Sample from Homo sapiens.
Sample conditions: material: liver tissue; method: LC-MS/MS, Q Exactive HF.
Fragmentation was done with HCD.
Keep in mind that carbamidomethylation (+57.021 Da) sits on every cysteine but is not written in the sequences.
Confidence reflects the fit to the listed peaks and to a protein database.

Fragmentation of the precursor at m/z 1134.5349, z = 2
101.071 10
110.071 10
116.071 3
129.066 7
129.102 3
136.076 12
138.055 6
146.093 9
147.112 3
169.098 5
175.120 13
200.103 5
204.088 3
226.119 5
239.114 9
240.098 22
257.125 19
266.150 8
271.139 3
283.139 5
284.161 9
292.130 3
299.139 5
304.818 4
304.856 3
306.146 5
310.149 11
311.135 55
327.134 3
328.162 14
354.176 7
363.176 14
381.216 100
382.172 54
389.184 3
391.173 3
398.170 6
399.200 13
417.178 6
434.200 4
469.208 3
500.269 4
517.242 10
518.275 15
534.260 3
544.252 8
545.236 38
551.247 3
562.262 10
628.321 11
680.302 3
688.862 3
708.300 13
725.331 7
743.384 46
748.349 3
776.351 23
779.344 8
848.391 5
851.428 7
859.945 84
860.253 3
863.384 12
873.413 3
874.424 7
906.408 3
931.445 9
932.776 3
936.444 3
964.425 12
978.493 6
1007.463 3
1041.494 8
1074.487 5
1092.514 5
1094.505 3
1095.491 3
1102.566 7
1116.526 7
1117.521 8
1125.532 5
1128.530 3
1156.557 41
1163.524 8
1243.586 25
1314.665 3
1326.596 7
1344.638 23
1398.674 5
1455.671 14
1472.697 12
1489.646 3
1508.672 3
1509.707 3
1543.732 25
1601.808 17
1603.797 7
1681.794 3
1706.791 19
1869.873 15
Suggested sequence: QQAAYYAQTSPQGMPQHPPAP
How sure: 0.99
Competing matches: none found
Calculated monoisotopic mass: 2267.0430 Da; Precursor error: +5.4 ppm; Share of listed intensity explained: 67%; Precursor neutral mass: 2267.055 Da; Order not fixed by the main ion series: P11-Q12, P15-Q16, P19-A20
Peak assignments: y(1) at 116.071, y(3) at 284.161, y(4) at 381.216, y(5) at 518.275, y(7) at 743.384, y(8) at 874.424, y(9) at 931.445, y(11) at 1156.557, y(12) at 1243.586, y(13) at 1344.638, y(14) at 1472.697, y(15) at 1543.732, y(16) at 1706.791, y(17) at 1869.873, b(2) at 257.125, b(3) at 328.162, b(4) at 399.200, b(5) at 562.262, b(6) at 725.331, y(2)-H2O at 169.098, y(3)-H2O at 266.150, y(14)-NH3 at 1455.671, b(2)-H2O at 239.114, b(2)-NH3 at 240.098, b(3)-H2O at 310.149, b(3)-NH3 at 311.135, b(4)-NH3 at 382.172, b(5)-H2O at 544.252, b(5)-NH3 at 545.236, b(6)-NH3 at 708.300, b(7)-NH3 at 779.344, b(8)-H2O at 906.408, b(9)-H2O at 1007.463, a(1) at 101.071, precursor-H2O++ at 1125.532, int(QA) at 200.103, int(PQ) at 226.119, int(QAA) at 271.139, int(PQG) at 283.139, int(YY-CO) at 299.139, int(AAY) at 306.146, int(YY) at 327.134, int(PQH) at 363.176, int(AYY) at 398.170, int(AAYY) at 469.208, int(PQHPPA) at 628.321, imm H at 110.071, imm Y at 136.076